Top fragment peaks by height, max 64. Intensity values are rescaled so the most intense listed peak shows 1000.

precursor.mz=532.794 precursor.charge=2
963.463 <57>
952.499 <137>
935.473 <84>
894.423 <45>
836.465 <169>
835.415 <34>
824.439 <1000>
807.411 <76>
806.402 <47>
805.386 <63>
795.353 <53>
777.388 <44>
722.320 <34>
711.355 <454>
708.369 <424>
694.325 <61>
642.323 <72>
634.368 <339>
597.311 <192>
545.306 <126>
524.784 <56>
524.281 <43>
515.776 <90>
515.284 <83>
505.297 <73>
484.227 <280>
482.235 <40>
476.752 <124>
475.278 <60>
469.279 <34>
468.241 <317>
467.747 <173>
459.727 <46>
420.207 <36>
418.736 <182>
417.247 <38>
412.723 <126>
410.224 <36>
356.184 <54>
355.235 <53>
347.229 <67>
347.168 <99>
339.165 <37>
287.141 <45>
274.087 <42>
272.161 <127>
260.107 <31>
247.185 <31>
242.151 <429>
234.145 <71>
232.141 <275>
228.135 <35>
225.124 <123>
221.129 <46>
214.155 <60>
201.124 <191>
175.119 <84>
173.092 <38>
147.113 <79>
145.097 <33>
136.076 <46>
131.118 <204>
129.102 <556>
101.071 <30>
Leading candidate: DIKYQLER
Confidence in the match: 0.99
Close rivals: none in contention
PTMs: none | Explained intensity: 18% | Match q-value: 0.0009 | Protein match: DNA-directed RNA polymerase (rpoB2, Q6LXJ0) | Organism: Methanococcus maripaludis | Residues the ladder does not order: L6-E7
Identified fragments:
  101.071 immonium Q
  136.076 immonium Y
  175.119 y1
  201.124 a2
  410.224 y6-NH3^2
  417.247 y3
  418.736 y6^2
  475.278 y7^2
  524.281 p-NH3^2
  524.784 p-NH3^2+i
  545.306 y4
  708.369 y5
  836.465 y6

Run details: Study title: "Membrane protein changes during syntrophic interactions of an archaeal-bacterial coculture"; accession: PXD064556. Species listed for the study: Nitratidesulfovibrio vulgaris str. Hildenborough and Methanococcus maripaludis S2. Experimental condition: treatment: monoculture; material: whole cells; medium: CCMA medium, anaerobic, 37 °C; time: stationary phase. Enzyme: trypsin. The fragmentation method was HCD, and the measurements were made on Orbitrap Exploris 480.